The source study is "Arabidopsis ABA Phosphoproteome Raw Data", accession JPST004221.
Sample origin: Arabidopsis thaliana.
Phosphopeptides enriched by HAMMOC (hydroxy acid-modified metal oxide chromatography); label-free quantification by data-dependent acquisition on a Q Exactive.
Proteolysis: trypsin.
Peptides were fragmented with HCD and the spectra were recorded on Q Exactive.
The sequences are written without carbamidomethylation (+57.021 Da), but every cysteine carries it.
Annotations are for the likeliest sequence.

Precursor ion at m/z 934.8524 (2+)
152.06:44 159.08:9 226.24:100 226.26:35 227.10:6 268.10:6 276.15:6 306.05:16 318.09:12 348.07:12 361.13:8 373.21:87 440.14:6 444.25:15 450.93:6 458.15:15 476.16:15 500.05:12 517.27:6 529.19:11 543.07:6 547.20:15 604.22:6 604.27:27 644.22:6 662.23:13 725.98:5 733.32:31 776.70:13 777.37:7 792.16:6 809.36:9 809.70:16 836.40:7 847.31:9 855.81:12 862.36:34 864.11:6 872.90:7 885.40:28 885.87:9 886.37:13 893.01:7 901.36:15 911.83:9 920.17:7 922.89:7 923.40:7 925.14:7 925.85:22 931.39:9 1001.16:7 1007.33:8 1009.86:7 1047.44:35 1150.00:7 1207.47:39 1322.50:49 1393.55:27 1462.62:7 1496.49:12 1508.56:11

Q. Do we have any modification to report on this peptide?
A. No reportable modification.

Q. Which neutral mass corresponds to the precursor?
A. In daltons, 1867.690, from (m/z − 1.00728) × 2.

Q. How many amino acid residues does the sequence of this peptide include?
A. Residues: 17.

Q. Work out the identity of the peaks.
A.
276.15  y2
373.21  y3
444.25  y4
604.27  y5
733.32  y6
862.36  y7
1047.44  y9
1207.47  y10
1322.50  y11
1393.55  y12
1508.56  y13
855.81  y15^2+
159.08  b2
361.13  b4
476.16  b5
547.20  b6
662.23  b7
1007.33  b10
1496.49  b14
847.31  y15-NH3^2+
458.15  b5-H2O
529.19  b6-H2O
644.22  b7-H2O
925.85  parent-H2O^2+
227.10  int PE
318.09  int SDD

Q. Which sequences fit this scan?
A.
* ASSDDADCNAEECAPEK (99%)

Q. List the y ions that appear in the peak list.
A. y2, y3, y4, y5, y6, y7, y9, y10, y11, y12, y13 and y15.

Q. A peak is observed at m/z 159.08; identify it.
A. At m/z 159.08: b2, corresponding to the first 2 residues (AS), charge 1+.